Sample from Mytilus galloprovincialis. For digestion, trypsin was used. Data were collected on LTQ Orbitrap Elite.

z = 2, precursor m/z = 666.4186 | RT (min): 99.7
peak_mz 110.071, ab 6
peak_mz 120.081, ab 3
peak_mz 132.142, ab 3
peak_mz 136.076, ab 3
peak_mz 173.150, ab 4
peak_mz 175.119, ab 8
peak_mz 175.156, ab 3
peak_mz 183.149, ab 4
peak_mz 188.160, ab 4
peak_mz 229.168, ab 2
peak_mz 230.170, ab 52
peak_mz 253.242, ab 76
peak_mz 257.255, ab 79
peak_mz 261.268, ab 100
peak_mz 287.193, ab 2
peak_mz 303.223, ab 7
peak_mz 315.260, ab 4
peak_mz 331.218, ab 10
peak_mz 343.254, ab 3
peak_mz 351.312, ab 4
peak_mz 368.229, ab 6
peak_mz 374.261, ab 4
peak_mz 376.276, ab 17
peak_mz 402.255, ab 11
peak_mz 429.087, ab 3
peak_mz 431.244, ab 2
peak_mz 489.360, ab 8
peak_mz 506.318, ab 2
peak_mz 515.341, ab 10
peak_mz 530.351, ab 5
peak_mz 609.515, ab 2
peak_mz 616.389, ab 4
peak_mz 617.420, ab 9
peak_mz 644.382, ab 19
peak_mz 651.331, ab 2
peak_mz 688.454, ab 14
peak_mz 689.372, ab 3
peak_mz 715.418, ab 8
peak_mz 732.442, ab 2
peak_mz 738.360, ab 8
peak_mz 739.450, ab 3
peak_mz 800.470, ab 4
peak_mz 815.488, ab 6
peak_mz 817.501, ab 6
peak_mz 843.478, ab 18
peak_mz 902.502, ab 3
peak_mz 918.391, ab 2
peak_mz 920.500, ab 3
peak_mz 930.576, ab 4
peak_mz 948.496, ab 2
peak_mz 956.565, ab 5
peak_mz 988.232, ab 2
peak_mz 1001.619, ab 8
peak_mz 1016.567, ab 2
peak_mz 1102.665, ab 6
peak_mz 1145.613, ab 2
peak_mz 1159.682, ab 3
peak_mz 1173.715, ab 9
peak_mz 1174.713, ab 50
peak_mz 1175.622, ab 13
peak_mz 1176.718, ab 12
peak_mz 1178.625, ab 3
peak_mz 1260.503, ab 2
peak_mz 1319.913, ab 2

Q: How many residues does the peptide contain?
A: Number of residues: 8.

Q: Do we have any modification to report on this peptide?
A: Yes, the peptide is modified: a TMT 6/10/11-plex tag on the N-terminus and a TMT 6/10/11-plex tag on K8.

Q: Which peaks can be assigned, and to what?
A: 376.28 [y1], 489.36 [y2], 617.42 [y3], 688.45 [y4], 817.50 [y5], 930.58 [y6], 1001.62 [y7], 331.22 [b1], 402.26 [b2], 515.34 [b3], 644.38 [b4], 715.42 [b5], 843.48 [b6], 956.57 [b7], 800.47 [y5-NH3], 303.22 [a1], 374.26 [a2], 616.39 [a4], 815.49 [a6], 230.17 [intact tag]

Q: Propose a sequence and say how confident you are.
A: (+229.16)-TALEAQLK(+229.16), 99%
Likely interfering peptide: (+229.16)-SNYGSPIPLR (2+), giving 175.12 [y1], 431.24 [b2], 651.33 [b4], 738.36 [b5], 739.45 [y7], 948.50 [b7]